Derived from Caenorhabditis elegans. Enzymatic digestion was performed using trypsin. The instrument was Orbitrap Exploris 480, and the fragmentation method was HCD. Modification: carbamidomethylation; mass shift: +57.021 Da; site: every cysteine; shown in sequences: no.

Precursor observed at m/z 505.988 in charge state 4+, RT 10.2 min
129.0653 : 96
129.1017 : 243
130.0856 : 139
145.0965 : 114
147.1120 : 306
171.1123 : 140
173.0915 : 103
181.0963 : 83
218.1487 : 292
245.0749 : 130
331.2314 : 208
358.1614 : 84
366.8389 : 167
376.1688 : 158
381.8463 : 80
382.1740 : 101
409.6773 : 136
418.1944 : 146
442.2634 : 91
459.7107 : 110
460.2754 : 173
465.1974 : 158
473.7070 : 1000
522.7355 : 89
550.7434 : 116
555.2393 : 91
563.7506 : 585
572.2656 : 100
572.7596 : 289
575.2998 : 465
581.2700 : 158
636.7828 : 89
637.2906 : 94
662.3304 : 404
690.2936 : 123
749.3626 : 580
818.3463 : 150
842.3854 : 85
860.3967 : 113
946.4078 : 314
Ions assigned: 147.1120 y1 +K, 218.1487 y2 +A, 331.2314 y3 +L, 460.2754 y4 +E, 575.2998 y5 +D, 662.3304 y6 +S, 749.3626 y7 +S, 860.3967 y15^2, 173.0915 b2 +AT, 690.2936 b6, 818.3463 b7 +Q, 409.6773 b7^2, 946.4078 b8 +Q, 473.7070 b8^2, 572.7596 b10^2 +PT, 382.1740 b10^3, 636.7828 b11^2 +Q, 129.1017 y1-18, 130.0856 y1-17, 442.2634 y4-18, 465.1974 b8-17^2, 563.7506 b10-18^2, 145.0965 a2, 245.0749 int(DE), 358.1614 int(DEL)
Proposed sequence: ATEHNHQQPTQSSDELAK
Posterior probability: 99%
Competing matches: none in contention
Mods: none
Theoretical neutral mass: 2019.9246 Da
Intensity explained: 79%
Backbone bonds with an ion: 13 of 17
Taxon: Caenorhabditis elegans
Stretches of unproven order: A1-T2, H4-H6, P9-T10